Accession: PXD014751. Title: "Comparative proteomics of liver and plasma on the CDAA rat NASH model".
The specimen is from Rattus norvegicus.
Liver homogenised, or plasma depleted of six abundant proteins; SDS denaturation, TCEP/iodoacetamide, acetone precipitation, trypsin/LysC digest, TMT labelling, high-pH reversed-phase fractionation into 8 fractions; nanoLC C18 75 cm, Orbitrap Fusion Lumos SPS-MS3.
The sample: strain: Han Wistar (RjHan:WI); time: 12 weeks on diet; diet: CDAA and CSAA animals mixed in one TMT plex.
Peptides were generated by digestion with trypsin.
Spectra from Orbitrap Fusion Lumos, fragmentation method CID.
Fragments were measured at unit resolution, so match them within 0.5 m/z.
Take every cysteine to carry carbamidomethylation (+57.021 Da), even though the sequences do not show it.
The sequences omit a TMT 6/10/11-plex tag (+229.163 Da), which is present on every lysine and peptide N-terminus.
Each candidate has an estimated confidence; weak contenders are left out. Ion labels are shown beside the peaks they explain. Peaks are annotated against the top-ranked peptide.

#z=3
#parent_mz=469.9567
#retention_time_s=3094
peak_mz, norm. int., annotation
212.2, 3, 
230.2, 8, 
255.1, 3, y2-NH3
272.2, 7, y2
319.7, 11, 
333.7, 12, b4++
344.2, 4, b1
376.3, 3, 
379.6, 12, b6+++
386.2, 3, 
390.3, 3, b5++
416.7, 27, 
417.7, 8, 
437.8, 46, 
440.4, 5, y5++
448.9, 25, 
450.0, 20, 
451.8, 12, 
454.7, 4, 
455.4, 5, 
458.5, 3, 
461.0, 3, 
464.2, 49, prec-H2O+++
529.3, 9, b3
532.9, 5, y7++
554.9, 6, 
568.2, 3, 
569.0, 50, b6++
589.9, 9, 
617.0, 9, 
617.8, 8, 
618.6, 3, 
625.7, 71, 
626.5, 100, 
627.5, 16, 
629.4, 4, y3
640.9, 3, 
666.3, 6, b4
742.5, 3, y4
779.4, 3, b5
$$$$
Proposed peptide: NQGHIKPR - 0.99
Mods: only the fixed ones
Formula: C56[13C]8H108N18[15N]2O15
Theoretical neutral mass: 1406.8512 Da
Share of listed intensity explained: 30%
Protein's organism: Rattus norvegicus
Termini: one end was not made by the enzyme
Residues whose order the peaks leave open: Q2-G3, P7-R8